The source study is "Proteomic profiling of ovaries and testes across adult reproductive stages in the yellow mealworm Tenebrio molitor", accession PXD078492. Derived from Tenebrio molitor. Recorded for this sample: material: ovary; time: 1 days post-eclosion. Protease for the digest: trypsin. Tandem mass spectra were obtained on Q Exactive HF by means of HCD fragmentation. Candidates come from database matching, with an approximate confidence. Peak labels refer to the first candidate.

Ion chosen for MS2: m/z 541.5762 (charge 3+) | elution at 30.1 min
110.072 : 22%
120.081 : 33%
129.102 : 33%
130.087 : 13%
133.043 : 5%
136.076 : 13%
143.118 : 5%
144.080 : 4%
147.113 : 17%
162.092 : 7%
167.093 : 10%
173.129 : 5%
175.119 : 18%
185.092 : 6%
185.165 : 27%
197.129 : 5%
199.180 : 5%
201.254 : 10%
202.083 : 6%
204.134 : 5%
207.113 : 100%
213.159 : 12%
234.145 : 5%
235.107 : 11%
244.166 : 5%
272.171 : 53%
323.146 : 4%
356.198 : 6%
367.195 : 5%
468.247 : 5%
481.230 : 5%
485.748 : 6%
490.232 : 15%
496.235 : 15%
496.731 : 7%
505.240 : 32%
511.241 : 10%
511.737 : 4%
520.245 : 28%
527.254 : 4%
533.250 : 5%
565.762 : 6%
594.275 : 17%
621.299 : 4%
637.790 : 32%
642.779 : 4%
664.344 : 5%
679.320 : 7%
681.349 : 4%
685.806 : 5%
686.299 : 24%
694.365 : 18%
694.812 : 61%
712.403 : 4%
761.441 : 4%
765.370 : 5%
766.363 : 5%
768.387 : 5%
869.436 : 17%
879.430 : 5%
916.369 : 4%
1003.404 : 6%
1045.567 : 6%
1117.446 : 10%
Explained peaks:
ion	m/z
y1	175.119
y2	272.171
y6²⁺	356.198
y8²⁺	485.748
y9²⁺	565.762
y10²⁺	594.275
y11²⁺	637.790
y12²⁺	694.812
b2	235.107
y6-NH3	694.365
y12-H2O²⁺	685.806
y12-NH3²⁺	686.299
a2	207.113
internal-VP	197.129
internal-NS	202.083
imm F	120.081
imm C(cam)	133.043
ID: SFNSGC[Carbamidomethyl]C[Carbamidomethyl]VPGREPR
ID confidence: 0.99
Other candidates: nothing close
Modified residues: carbamidomethylation on C6 and carbamidomethylation on C7
Formula: C65H103N23O22S2
Monoisotopic mass: 1621.7089 Da
Precursor mass error: -1.3 ppm
Backbone bonds with an ion: 8 of 13
Source protein: GDP-Man:Man(3)GlcNAc(2)-PP-Dol alpha-1,2-mannosyltransferase (GEV33_013548, A0A8J6L7W3)
Position in protein: 1174-1187
Organism: Tenebrio molitor
Observed mass: 1621.707 Da